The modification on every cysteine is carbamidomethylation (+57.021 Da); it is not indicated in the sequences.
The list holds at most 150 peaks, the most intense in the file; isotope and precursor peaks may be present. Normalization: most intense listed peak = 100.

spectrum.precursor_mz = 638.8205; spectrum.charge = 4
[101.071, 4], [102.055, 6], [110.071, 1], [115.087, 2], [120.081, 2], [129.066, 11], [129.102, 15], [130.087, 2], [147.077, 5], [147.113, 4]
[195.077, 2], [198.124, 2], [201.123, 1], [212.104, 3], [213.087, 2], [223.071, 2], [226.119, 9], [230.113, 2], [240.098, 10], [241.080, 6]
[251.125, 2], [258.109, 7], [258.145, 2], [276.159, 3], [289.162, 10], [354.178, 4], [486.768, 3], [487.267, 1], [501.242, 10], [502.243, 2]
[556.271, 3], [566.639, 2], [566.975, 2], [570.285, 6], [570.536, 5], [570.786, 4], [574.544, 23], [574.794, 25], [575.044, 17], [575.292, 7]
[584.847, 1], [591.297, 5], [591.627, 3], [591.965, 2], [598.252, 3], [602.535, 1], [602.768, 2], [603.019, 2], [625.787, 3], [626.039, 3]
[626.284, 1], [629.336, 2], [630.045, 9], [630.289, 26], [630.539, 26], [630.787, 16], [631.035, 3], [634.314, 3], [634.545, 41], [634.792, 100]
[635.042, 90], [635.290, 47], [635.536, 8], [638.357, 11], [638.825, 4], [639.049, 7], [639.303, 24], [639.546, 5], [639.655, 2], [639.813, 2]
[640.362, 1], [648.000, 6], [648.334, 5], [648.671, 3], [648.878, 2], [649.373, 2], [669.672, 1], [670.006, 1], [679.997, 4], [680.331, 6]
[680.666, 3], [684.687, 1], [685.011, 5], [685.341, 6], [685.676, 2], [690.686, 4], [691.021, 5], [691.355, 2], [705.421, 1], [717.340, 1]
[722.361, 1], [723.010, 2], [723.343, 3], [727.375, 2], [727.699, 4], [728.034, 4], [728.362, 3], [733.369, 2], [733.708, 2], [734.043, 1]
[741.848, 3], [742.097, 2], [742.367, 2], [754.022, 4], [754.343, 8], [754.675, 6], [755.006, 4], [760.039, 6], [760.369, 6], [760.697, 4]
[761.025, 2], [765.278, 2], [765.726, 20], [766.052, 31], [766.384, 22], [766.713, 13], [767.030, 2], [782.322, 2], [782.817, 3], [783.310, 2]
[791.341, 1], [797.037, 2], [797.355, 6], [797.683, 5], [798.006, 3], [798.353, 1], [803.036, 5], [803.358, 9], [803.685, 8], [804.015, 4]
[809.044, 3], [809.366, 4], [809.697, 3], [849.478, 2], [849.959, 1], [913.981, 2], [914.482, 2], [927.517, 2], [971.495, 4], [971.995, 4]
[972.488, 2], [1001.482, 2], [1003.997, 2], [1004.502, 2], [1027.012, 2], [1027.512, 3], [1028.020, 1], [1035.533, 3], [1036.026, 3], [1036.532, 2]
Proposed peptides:
1. EQPQQN(+0.98)ECQIQKLNALKPDNR (prob. 75%)
2. EQPQQNECQ(+0.98)IQKLNALKPDNR (prob. 15%)
The doubt is over which residue is modified.
Fragment annotation for the leading candidate:
101.07 imm. Q
102.06 a1
230.11 a2
240.10 b2-H2O
241.08 b2-NH3
251.13 y4^2
258.11 b2
289.16 y2
501.24 y4
502.24 y4 13C
566.64 y14^3
566.98 y14^3 13C
574.54 y19^4
574.79 y19^4 13C
575.04 y19^4 13C2
575.29 y19^4 13C3
584.85 y10^2
629.34 y5
634.31 precursor-H2O^4
648.00 y16^3
648.33 y16^3 13C
648.67 y16^3 13C2
648.88 y11^2
684.69 b17^3
690.69 y17^3
691.02 y17^3 13C
691.36 y17^3 13C2
705.42 y12^2
733.37 y18^3
733.71 y18^3 13C
734.04 y18^3 13C2
765.73 y19^3
913.98 y15^2
914.48 y15^2 13C
927.52 y8
971.50 y16^2
972.00 y16^2 13C
972.49 y16^2 13C2
1027.01 y17-NH3^2
1027.51 y17-NH3^2 13C
1028.02 y17-NH3^2 13C2
1035.53 y17^2
1036.03 y17^2 13C
1036.53 y17^2 13C2

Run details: Sample conditions: material: tempeh; extract: SDS lysate, S-Trap tryptic peptides. The protein sample was treated with trypsin for digestion. The peptide ions were fragmented by HCD; the mass spectrometer was Orbitrap Exploris 480.